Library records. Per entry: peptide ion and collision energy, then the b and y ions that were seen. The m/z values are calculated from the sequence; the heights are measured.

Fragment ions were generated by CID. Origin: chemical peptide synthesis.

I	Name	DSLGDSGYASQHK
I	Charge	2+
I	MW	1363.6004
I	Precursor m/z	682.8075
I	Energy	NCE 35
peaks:
203.066 2.0 <b2>,
284.172 9.0 <y2>,
316.150 3.0 <b3>,
367.185 2.0 <y6++>,
373.172 11.0 <b4>,
395.696 5.0 <y7++>,
412.230 4.0 <y3>,
439.212 14.0 <y8++>,
488.199 14.0 <b5>,
496.725 10.0 <y9++>,
499.262 37.0 <y4>,
525.236 58.0 <y10++>,
570.299 45.0 <y5>,
575.231 8.0 <b6>,
581.778 57.0 <y11++>,
625.294 100.0 <y12++>,
632.252 5.0 <b7>,
733.363 21.0 <y6>,
790.384 53.0 <y7>,
795.316 11.0 <b8>,
866.353 11.0 <b9>,
877.416 93.0 <y8>,
953.385 4.0 <b10>,
992.443 29.0 <y9>,
1049.465 74.0 <y10>,
1081.443 4.0 <b11>,
1162.549 4.0 <y11>,
1218.502 15.0 <b12>

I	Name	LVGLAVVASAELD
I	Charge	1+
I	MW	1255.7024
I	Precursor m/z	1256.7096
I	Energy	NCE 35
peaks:
383.265 2.0 <b4>,
454.302 2.0 <b5>,
553.371 7.0 <b6>,
652.439 19.0 <b7>,
704.346 6.0 <y7>,
723.476 21.0 <b8>,
803.415 2.0 <y8>,
810.508 7.0 <b9>,
874.452 2.0 <y9>,
881.545 21.0 <b10>,
1010.588 95.0 <b11>,
1044.557 5.0 <y11>,
1123.672 100.0 <b12>,
1143.626 4.0 <y12>

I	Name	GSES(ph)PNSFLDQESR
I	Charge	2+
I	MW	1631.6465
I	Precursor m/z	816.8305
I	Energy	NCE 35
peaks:
262.151 14.0 <y2>,
391.194 20.0 <y3>,
441.102 8.0 <b4>,
519.252 50.0 <y4>,
596.783 18.0 <y10++>,
634.279 100.0 <y5>,
652.197 15.0 <b6>,
680.282 11.0 <y11++>,
739.229 8.0 <b7>,
744.804 14.0 <y12++>,
747.363 75.0 <y6>,
788.320 31.0 <y13++>,
886.298 4.0 <b8>,
894.432 45.0 <y7>,
981.464 36.0 <y8>,
999.382 10.0 <b9>,
1095.506 7.0 <y9>,
1114.409 19.0 <b10>,
1192.559 43.0 <y10>,
1242.467 2.0 <b11>,
1359.558 9.0 <y11>,
1371.510 5.0 <b12>,
1458.542 2.0 <b13>

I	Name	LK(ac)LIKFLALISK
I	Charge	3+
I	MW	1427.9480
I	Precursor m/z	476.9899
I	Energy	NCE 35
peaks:
147.113 4.0 <y1>,
174.118 1.0 <y3++>,
199.144 5.0 <b3++>,
234.145 13.0 <y2>,
266.179 2.0 <y5++>,
284.197 30.0 <b2>,
319.734 6.0 <b5++>,
347.229 17.0 <y3>,
393.268 14.0 <b6++>,
396.255 17.0 <y7++>,
397.281 35.0 <b3>,
449.810 21.0 <b7++>,
460.313 48.0 <y4>,
485.328 6.0 <b8++>,
510.365 22.0 <b4>,
516.844 10.0 <y9++>,
531.350 63.0 <y5>,
541.870 10.0 <b9++>,
573.386 100.0 <y10++>,
598.412 5.0 <b10++>,
638.460 9.0 <b5>,
641.928 8.0 <b11++>,
644.434 18.0 <y6>,
658.439 27.0 <y11++>,
785.528 11.0 <b6>,
791.503 12.0 <y7>,
898.612 2.0 <b7>,
919.598 2.0 <y8>,
969.650 4.0 <b8>,
1082.734 2.0 <b9>

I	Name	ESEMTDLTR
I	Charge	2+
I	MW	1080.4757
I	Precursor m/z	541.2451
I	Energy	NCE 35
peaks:
175.119 10.0 <y1>,
217.082 3.0 <b2>,
276.167 58.0 <y2>,
346.124 5.0 <b3>,
368.687 5.0 <y6++>,
389.251 35.0 <y3>,
433.208 9.0 <y7++>,
477.165 12.0 <b4>,
504.278 78.0 <y4>,
578.213 3.0 <b5>,
605.325 100.0 <y5>,
693.240 12.0 <b6>,
736.366 32.0 <y6>,
806.324 7.0 <b7>,
865.408 13.0 <y7>,
907.371 4.0 <b8>,
952.440 2.0 <y8>

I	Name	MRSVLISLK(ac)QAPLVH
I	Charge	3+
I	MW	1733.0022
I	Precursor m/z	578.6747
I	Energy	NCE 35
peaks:
233.145 2.0 <y4++>,
255.145 1.0 <y2>,
288.149 1.0 <b2>,
332.692 3.0 <y6++>,
368.229 2.0 <y3>,
394.228 2.0 <b7++>,
417.745 15.0 <y7++>,
450.770 6.0 <b8++>,
465.282 69.0 <y4>,
474.249 21.0 <b4>,
517.803 19.0 <y9++>,
536.319 100.0 <y5>,
587.333 5.0 <b5>,
599.852 26.0 <b10++>,
630.887 1.0 <y11++>,
635.371 52.0 <b11++>,
664.378 42.0 <y6>,
683.897 1.0 <b12++>,
700.417 24.0 <b6>,
740.439 3.0 <b13++>,
787.449 12.0 <b7>,
789.974 32.0 <b14++>,
801.988 1.0 <y14++>,
834.483 17.0 <y7>,
900.534 6.0 <b8>,
947.567 2.0 <y8>,
1034.599 4.0 <y9>,
1070.639 3.0 <b9>